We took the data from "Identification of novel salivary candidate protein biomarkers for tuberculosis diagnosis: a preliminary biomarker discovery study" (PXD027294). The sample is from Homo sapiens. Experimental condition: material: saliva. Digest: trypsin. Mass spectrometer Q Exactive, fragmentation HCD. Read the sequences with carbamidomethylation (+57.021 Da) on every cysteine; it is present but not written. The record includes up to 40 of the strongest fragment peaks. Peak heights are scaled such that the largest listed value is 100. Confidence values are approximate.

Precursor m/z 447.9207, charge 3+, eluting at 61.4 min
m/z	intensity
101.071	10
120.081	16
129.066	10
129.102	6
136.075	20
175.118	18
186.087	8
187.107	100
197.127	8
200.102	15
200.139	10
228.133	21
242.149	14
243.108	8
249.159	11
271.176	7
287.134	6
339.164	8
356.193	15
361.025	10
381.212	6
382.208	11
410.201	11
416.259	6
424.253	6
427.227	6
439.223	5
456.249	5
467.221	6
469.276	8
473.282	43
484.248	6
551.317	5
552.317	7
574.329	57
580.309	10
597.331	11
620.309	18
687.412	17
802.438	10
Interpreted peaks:
175.118	y1+ +R
416.259	y3+ +QL
473.282	y4+ +G
574.329	y5+ +T
687.412	y6+ +I
802.438	y7+ +D
129.066	b2+ +AG
200.102	b3+ +A
427.227	b5+ +LN
271.176	y2-NH3+
410.201	b5-NH3+
101.071	a2+
242.149	int GAL
287.134	int TGQ
356.193	int GALN
ID: AGALNLDITGQLR
Chance of being right: 99%
Alternatives: nothing close
Modified residues: none; Chemical formula: C57H100N18O19; Calculated mass: 1340.7412 Da; Bonds covered: 9 of 12; Source protein: BPI fold-containing family B member 2 (BPIFB2, Q8N4F0); Position in protein: 274-286; Species: Homo sapiens; Precursor neutral mass: 1340.740 Da